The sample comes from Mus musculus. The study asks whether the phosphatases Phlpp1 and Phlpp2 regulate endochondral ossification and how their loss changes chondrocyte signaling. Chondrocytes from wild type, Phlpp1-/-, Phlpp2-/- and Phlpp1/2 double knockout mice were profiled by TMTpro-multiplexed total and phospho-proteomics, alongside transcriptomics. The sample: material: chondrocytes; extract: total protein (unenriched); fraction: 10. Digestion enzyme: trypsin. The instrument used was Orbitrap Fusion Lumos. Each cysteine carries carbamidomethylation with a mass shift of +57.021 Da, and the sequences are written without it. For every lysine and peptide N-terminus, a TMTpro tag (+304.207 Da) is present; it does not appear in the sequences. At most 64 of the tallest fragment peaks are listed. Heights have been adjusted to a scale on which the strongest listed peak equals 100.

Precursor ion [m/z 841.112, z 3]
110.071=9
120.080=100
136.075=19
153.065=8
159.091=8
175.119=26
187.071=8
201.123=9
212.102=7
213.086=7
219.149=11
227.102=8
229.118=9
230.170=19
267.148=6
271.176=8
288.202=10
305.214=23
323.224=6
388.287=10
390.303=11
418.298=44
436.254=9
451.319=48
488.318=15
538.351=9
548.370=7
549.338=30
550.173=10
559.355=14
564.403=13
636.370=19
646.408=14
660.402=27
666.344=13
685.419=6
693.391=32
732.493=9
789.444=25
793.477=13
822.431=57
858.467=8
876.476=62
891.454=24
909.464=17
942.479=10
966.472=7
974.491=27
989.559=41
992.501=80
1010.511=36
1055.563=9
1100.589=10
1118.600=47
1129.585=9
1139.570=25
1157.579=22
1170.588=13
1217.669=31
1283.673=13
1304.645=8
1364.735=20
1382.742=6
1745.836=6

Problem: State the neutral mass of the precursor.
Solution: Taking the proton mass 1.00728 off the m/z and then multiplying by 3 gives 2520.314 Da.

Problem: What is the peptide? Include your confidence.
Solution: IMSGESTFFVELSETASILR
Confidence: 0.99

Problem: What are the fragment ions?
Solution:
Imm-F: 120.080
b7-18: 992.501
y8: 876.476
b5: 822.431
y10: 1118.600
b1: 418.298
y9: 989.559
b7: 1010.511
b4: 693.391
y11: 1217.669
b2: 549.338
y6: 660.402
y1: 175.119
b8-18: 1139.570
y7: 789.444
b6-18: 891.454
intact tag: 305.214
b8: 1157.579
y12: 1364.735
b3: 636.370
b6: 909.464
y4: 488.318
y5: 559.355
a1: 390.303
y2: 288.202
y10-18: 1100.589
internal VE: 229.118
a8: 1129.585
internal LS: 201.123
y8-18: 858.467
internal GE: 187.071
b9: 1304.645
y2-17: 271.176

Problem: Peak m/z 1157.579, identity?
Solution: m/z 1157.579, ion b8, the first 8 residues (IMSGESTF), charge 1+.